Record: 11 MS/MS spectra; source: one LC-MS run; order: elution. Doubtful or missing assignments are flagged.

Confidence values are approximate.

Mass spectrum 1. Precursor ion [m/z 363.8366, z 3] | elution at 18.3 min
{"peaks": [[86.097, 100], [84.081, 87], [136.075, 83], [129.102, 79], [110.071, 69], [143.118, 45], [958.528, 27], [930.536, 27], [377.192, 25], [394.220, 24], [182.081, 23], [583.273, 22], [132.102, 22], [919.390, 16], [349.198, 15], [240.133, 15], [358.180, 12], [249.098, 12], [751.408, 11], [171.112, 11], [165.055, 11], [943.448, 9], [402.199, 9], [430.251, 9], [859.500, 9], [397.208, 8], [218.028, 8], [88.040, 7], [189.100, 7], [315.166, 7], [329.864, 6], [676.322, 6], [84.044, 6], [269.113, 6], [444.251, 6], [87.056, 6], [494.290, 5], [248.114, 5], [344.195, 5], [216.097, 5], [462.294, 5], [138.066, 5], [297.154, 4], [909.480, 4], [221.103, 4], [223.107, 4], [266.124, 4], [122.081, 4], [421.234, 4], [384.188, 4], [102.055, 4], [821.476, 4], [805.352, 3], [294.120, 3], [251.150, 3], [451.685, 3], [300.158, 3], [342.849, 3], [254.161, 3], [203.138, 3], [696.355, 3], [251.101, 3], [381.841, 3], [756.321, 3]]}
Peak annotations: 182.08 -> y1, 805.35 -> y6, 919.39 -> y7, 171.11 -> b2, 397.21 -> b7++, 451.69 -> y7-NH3++, 143.12 -> a2, 84.04 -> imm E-H2O, 84.08 -> imm K-NH3, 87.06 -> imm N, 88.04 -> imm D, 102.06 -> imm E, 110.07 -> imm H, 136.08 -> imm Y
Leading candidate: AVNENHKDY (0.75) / FDLMEGKSY (0.10)
More than one sequence is compatible with the scan.

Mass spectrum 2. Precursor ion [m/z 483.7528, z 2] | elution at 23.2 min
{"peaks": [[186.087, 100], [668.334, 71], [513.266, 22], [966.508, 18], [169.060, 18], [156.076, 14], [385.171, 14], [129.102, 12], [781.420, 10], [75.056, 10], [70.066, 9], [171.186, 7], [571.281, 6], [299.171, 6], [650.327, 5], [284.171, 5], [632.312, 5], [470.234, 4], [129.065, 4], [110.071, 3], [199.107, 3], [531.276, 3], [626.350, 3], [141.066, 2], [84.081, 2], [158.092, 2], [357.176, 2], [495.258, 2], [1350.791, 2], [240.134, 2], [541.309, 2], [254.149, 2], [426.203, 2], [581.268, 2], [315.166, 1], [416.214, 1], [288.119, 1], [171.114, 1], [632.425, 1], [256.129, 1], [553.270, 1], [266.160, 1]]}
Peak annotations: 156.08 -> y1, 284.17 -> y2, 470.23 -> y4, 571.28 -> y5, 668.33 -> y6, 781.42 -> y7, 186.09 -> b2, 299.17 -> b3, 266.16 -> y2-H2O, 553.27 -> y5-H2O, 650.33 -> y6-H2O, 169.06 -> b2-NH3, 158.09 -> a2, 171.11 -> internal PT-CO, 199.11 -> internal PT, 256.13 -> internal PTG, 288.12 -> internal TGE, 315.17 -> internal GEK, 385.17 -> internal PTGE, 416.21 -> internal TGEK, 513.27 -> internal PTGEK, 70.07 -> imm P, 84.08 -> imm K-NH3, 110.07 -> imm H
Leading candidate: GQIPTGEKH (0.99)

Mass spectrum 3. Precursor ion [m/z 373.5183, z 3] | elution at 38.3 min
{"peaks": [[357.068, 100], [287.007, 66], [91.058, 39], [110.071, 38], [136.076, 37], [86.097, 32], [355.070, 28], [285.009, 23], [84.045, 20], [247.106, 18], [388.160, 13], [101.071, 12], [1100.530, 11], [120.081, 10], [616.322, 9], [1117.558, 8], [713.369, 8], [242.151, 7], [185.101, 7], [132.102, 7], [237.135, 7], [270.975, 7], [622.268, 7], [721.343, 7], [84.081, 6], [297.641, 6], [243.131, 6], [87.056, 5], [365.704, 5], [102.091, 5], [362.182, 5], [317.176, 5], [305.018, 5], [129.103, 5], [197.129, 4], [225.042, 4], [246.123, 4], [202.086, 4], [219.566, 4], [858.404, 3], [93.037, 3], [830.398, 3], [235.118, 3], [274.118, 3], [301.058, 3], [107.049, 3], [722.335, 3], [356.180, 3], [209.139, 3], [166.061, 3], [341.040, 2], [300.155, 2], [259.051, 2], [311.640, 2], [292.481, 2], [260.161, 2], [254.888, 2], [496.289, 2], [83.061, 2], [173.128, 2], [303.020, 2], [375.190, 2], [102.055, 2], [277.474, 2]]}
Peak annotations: 132.10 -> y1, 260.16 -> y2, 496.29 -> y4, 317.18 -> y5++, 365.70 -> y6++, 722.34 -> b6, 242.15 -> y2-H2O, 243.13 -> y2-NH3, 616.32 -> y5-NH3, 713.37 -> y6-NH3, 84.05 -> a1, 247.11 -> a2, 86.10 -> imm L/I, 87.06 -> imm N, 101.07 -> imm Q, 110.07 -> imm H, 136.08 -> imm Y
Leading candidate: [-17.0265]-QYNPHVHQL (0.99)

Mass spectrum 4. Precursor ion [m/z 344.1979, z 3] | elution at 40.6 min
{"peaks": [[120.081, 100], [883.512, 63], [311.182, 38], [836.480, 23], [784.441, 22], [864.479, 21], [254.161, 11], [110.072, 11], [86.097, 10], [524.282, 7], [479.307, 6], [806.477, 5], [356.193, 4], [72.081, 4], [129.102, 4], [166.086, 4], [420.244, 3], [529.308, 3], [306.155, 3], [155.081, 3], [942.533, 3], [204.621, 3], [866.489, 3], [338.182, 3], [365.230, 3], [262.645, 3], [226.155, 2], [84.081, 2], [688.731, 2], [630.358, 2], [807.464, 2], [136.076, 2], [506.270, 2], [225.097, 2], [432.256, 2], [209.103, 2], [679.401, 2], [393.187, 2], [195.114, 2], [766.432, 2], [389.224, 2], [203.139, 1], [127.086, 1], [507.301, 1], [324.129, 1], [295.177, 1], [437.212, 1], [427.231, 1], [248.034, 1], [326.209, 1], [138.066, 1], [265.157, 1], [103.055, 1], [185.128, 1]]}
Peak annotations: 356.19 -> y3, 427.23 -> y4, 524.28 -> y5, 262.65 -> y5++, 254.16 -> b2, 311.18 -> b3, 204.62 -> b4++, 507.30 -> b5, 338.18 -> y3-H2O, 506.27 -> y5-H2O, 479.31 -> a5, 306.16 -> internal PAH, 393.19 -> internal PAHS, 72.08 -> imm V, 86.10 -> imm L/I, 110.07 -> imm H
Leading candidate: RPGPVPAHSL (0.99)

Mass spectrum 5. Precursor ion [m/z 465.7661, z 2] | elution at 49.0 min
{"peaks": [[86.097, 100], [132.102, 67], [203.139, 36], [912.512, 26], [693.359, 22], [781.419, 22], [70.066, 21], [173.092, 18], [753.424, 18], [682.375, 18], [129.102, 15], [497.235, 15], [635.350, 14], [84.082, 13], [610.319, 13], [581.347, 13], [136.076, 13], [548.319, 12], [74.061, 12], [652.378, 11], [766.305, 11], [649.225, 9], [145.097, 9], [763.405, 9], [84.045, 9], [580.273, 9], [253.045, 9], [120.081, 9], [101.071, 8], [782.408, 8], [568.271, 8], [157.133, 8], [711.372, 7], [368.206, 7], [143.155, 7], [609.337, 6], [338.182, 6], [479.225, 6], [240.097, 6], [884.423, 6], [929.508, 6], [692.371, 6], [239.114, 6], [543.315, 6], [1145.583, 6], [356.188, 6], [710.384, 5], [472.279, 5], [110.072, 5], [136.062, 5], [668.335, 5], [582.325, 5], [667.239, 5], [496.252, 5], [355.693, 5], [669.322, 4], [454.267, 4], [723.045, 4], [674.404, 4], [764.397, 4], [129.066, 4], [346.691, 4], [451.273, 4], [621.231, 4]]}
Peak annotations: 132.10 -> y1, 203.14 -> y2, 674.40 -> y6, 239.11 -> b2-H2O, 240.10 -> b2-NH3, 496.25 -> b4-H2O, 497.24 -> b4-NH3, 609.34 -> b5-H2O, 610.32 -> b5-NH3, 710.38 -> b6-H2O, 711.37 -> b6-NH3, 355.69 -> b6-H2O++, 356.19 -> b6-NH3++, 781.42 -> b7-H2O, 782.41 -> b7-NH3, 101.07 -> a1, 145.10 -> internal TA-CO, 173.09 -> internal TA, 472.28 -> internal KEIT, 74.06 -> imm T, 84.05 -> imm E-H2O, 84.08 -> imm K-NH3, 86.10 -> imm L/I
Leading candidate: QQKEITAL (0.90)

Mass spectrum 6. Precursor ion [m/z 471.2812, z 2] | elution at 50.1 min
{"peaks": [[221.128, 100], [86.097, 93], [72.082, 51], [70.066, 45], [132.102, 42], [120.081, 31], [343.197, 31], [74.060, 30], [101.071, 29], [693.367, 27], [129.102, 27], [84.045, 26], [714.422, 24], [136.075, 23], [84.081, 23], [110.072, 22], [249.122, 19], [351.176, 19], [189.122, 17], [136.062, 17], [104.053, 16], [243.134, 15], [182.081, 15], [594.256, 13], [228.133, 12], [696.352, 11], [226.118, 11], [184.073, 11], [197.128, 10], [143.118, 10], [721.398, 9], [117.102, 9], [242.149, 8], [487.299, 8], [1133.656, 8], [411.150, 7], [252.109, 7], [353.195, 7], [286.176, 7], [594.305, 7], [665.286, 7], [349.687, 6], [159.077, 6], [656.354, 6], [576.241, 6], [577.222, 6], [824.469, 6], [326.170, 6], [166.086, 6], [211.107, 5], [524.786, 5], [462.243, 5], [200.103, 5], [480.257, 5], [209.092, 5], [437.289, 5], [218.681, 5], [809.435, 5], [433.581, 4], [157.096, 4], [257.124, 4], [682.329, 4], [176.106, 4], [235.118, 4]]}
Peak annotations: 132.10 -> y1, 487.30 -> y4, 714.42 -> y6, 228.13 -> b2, 242.15 -> y2-H2O, 243.13 -> y2-NH3, 211.11 -> b2-NH3, 72.08 -> imm V, 84.05 -> imm Q-NH3, 86.10 -> imm L/I, 101.07 -> imm Q
Leading candidate: VQNIARQL (0.85)

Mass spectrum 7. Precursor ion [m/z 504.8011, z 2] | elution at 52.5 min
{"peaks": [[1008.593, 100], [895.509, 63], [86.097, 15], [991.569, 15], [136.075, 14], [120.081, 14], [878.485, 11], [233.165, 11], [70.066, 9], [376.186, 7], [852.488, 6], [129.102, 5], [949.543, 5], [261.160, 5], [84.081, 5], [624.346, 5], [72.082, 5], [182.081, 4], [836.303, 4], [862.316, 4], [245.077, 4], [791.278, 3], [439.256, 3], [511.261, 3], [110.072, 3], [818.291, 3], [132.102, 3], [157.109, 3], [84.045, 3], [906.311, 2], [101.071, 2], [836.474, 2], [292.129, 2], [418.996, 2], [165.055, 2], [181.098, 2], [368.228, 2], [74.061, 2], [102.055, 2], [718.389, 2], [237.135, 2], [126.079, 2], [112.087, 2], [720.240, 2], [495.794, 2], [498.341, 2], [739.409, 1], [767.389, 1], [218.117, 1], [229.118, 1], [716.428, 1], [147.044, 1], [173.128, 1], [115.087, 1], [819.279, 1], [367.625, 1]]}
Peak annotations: 132.10 -> y1, 498.34 -> y4, 852.49 -> y7, 511.26 -> b4, 624.35 -> b5, 439.26 -> b7++, 368.23 -> y3-NH3, 237.14 -> b2-NH3, 495.79 -> p-H2O++, 1008.59 -> p, 70.07 -> imm P, 84.05 -> imm E-H2O, 86.10 -> imm L/I, 101.07 -> imm Q, 102.06 -> imm E, 112.09 -> imm R-NH3
Leading candidate: RPQELPRL (0.90)

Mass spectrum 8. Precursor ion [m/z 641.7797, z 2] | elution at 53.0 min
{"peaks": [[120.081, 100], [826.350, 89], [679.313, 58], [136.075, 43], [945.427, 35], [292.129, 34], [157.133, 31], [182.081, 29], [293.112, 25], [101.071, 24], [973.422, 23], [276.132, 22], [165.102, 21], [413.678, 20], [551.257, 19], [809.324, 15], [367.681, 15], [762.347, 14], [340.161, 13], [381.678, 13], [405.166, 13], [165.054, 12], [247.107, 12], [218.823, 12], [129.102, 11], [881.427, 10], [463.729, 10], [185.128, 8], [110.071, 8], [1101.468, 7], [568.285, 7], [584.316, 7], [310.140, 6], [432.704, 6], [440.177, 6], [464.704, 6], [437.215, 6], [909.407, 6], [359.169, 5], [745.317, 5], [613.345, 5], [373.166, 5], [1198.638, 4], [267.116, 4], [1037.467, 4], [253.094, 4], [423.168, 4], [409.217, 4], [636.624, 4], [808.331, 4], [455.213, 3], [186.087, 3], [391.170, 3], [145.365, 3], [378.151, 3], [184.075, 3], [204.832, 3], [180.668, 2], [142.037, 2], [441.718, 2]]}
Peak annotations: 182.08 -> y1, 310.14 -> y2, 185.13 -> b2, 437.22 -> b4, 551.26 -> b5, 276.13 -> b5++, 679.31 -> b6, 340.16 -> b6++, 826.35 -> b7, 413.68 -> b7++, 973.42 -> b8, 1101.47 -> b9, 292.13 -> y2-H2O, 293.11 -> y2-NH3, 440.18 -> y3-NH3, 762.35 -> b7-CH4SO, 809.32 -> b7-NH3, 405.17 -> b7-NH3++, 157.13 -> a2, 409.22 -> a4, 945.43 -> a8, 253.09 -> internal DH, 423.17 -> internal QM[+15.9949]F, 101.07 -> imm Q, 110.07 -> imm H, 120.08 -> imm F, 136.08 -> imm Y
Leading candidate: AIDHNQM[+15.9949]FQY (0.99)

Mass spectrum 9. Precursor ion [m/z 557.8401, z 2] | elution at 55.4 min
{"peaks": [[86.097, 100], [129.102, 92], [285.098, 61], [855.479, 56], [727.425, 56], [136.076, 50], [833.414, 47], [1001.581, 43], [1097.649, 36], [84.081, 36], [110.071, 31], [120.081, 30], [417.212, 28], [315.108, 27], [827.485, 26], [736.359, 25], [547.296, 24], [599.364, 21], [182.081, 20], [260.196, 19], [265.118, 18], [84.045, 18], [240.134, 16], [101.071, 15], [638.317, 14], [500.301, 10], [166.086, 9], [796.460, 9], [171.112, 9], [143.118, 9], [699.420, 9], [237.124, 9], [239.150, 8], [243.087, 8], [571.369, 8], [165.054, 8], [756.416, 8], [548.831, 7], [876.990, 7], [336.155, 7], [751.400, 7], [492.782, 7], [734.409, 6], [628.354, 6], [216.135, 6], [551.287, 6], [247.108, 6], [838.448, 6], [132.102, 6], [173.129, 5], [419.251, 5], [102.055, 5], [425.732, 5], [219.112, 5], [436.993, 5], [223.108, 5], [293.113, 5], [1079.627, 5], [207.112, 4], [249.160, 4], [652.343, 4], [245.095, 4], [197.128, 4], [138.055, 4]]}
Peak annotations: 132.10 -> y1, 260.20 -> y2, 197.13 -> b2, 500.30 -> b4, 599.36 -> b5, 727.43 -> b6, 855.48 -> b7, 838.45 -> b7-NH3, 571.37 -> a5, 827.49 -> a7, 548.83 -> p-H2O++, 628.35 -> internal PRFVQ, 756.42 -> internal PRFVQQ, 84.05 -> imm Q-NH3, 84.08 -> imm K-NH3, 86.10 -> imm L/I, 101.07 -> imm Q, 120.08 -> imm F
Leading candidate: VPRFVQQKL (0.99)

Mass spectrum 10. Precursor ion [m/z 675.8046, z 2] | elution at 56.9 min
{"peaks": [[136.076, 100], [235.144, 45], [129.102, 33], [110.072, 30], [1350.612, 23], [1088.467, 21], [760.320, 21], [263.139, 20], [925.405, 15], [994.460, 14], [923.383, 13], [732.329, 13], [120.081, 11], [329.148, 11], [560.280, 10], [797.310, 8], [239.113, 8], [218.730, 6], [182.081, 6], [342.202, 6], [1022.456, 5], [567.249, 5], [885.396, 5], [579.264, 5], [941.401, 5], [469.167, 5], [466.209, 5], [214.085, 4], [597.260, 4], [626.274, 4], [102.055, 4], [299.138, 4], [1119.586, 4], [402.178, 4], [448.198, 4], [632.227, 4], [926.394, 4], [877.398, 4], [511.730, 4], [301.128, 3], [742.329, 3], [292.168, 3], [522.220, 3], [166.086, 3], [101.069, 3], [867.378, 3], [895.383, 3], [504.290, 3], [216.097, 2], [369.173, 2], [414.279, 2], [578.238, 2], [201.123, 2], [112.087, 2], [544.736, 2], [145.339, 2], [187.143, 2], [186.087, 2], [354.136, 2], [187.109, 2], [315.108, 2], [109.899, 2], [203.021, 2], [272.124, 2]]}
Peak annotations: 166.09 -> y1, 329.15 -> y2, 466.21 -> y3, 567.25 -> y4, 797.31 -> y6, 925.41 -> y7, 1088.47 -> y8, 544.74 -> y8++, 626.27 -> y9++, 263.14 -> b2, 885.40 -> b7, 1022.46 -> b8, 511.73 -> b8++, 448.20 -> y3-H2O, 867.38 -> b7-H2O, 235.14 -> a2, 994.46 -> a8, 239.11 -> internal TH, 292.17 -> internal YK, 301.13 -> internal HY, 402.18 -> internal THY, 469.17 -> internal DDTH, 522.22 -> internal YKDD, 110.07 -> imm H, 120.08 -> imm F, 136.08 -> imm Y
Leading candidate: VYYKDDTHYF (0.99)

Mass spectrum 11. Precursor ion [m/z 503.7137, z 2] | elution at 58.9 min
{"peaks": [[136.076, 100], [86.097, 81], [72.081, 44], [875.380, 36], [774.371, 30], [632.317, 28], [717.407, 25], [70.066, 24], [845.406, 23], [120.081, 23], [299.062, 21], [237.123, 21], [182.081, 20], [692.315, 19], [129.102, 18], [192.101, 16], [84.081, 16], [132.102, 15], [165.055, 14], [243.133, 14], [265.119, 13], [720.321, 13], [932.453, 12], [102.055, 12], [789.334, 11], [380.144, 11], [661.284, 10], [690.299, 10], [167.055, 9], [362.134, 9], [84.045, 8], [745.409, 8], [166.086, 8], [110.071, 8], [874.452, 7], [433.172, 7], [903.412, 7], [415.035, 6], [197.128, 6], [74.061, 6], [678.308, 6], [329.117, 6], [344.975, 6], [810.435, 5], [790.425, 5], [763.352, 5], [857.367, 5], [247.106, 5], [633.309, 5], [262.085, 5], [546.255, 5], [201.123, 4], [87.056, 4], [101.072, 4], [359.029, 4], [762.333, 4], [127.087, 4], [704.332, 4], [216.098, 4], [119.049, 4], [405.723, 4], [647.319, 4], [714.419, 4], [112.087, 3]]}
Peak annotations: 182.08 -> y1, 329.12 -> y2, 265.12 -> b2, 380.14 -> b3, 678.31 -> b6, 247.11 -> b2-H2O, 362.13 -> b3-H2O, 546.26 -> b5-H2O, 661.28 -> b6-NH3, 237.12 -> a2, 74.06 -> imm T, 86.10 -> imm L/I, 87.06 -> imm N, 136.08 -> imm Y
Leading candidate: YTDLANM[+15.9949]Y (0.98)

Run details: Sampled organism(s): Homo sapiens. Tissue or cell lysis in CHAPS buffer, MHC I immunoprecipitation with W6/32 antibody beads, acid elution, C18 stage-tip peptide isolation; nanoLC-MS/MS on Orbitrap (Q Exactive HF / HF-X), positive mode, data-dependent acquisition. Sample conditions: extract: MHC class I immunoprecipitated peptides. The peptides went into the measurement without being digested by a protease.